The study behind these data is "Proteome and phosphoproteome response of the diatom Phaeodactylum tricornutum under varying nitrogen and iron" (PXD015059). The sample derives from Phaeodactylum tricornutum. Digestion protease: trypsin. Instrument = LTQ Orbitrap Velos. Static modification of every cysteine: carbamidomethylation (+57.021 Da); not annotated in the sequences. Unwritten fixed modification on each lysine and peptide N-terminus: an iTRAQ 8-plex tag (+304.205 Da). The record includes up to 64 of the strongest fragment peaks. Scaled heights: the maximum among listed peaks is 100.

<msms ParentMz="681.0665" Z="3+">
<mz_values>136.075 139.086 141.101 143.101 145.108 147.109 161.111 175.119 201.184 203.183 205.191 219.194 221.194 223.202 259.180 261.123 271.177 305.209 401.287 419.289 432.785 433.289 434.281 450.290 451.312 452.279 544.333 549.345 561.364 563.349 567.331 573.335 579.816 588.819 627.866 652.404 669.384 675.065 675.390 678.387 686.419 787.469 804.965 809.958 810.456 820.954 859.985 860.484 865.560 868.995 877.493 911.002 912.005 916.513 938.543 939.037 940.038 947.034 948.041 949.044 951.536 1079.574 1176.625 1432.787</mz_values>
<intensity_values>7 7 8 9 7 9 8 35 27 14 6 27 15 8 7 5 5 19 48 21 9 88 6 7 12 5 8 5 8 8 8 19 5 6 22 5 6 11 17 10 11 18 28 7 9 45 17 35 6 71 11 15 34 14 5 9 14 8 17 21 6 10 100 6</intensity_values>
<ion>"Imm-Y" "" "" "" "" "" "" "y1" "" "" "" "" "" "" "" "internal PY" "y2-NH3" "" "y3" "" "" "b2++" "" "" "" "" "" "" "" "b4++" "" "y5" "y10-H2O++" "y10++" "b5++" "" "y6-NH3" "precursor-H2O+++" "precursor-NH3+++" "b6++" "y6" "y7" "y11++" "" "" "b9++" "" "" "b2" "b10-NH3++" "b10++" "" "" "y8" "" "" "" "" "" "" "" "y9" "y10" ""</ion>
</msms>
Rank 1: QKPYETIGDLIR [99%]
PTMs: only the fixed ones
Mass error: -2.6 ppm
Explained intensity: 56%
Source protein: Annexin (PTTT1_LOCUS43876, A0A8J9TVY7)
Location: 255-266
Taxon: Phaeodactylum tricornutum